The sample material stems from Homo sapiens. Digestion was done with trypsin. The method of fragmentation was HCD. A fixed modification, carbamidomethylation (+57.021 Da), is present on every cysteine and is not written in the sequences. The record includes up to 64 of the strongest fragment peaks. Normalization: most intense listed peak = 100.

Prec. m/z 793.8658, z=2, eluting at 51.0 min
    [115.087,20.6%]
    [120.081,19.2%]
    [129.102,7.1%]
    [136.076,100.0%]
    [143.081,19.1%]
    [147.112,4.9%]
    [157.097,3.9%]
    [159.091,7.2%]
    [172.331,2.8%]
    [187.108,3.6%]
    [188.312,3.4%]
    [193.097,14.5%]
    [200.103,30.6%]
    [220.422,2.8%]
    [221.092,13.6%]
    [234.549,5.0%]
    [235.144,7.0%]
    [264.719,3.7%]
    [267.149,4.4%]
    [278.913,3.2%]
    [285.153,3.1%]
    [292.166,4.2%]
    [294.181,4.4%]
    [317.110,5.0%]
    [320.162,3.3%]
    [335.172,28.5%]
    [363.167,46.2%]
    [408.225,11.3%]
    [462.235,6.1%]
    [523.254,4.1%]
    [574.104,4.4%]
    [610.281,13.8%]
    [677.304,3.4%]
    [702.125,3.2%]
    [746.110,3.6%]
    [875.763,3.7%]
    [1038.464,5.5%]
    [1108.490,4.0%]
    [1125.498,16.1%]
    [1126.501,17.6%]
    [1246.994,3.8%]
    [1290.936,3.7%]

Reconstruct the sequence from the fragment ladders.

Since the precursor at m/z 793.8658 has charge 2+, its neutral mass is 1585.717 Da.

The y series is read from the C-terminus and starts from water plus a proton (19.018):
y1 147.112: +128.094 = K
y2 294.181: +147.069 = F
y3 408.225: +114.044 = N
y4 523.254: +115.029 = D
y5 610.281: +87.027 = S
y? 1038.464: +428.183 = an unassigned stretch
y? 1125.498: +87.034 = S
From: last y ion; to: whole peptide (MH+); difference: 461.23 = an unassigned stretch

Here is the b series, read from the N-terminus and starting from a proton (1.007):
b? 143.081: +142.074 = tentatively A + A
b? 200.103: +57.022 = G
b? 363.167: +163.064 = Y
b? 462.235: +99.068 = V

These singly charged ions give only part of the sequence: [142.074 Da]GYVS[428.183 Da]SDNFK.

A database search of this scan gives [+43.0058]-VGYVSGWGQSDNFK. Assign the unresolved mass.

The gap of 142.074 is [+43.0058]-V, calculated 142.074.
The gap of 428.183 is GWGQ, calculated 428.181.
The peptide's calculated mass is 1585.716 Da.

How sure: 99%
What each peak is:
- 115.09: a1
- 120.08: imm(F)
- 129.10: y1-H2O
- 136.08: imm(Y)
- 143.08: b1
- 147.11: y1
- 159.09: imm(W)
- 187.11: internal VS
- 193.10: internal GY-CO
- 200.10: b2
- 221.09: internal GY
- 294.18: y2
- 317.11: internal SDN
- 320.16: internal GYV
- 335.17: a3
- 363.17: b3
- 408.23: y3
- 462.24: b4
- 523.25: y4
- 610.28: y5
- 1038.46: y9
- 1125.50: y10
- 1126.50: y10 M+1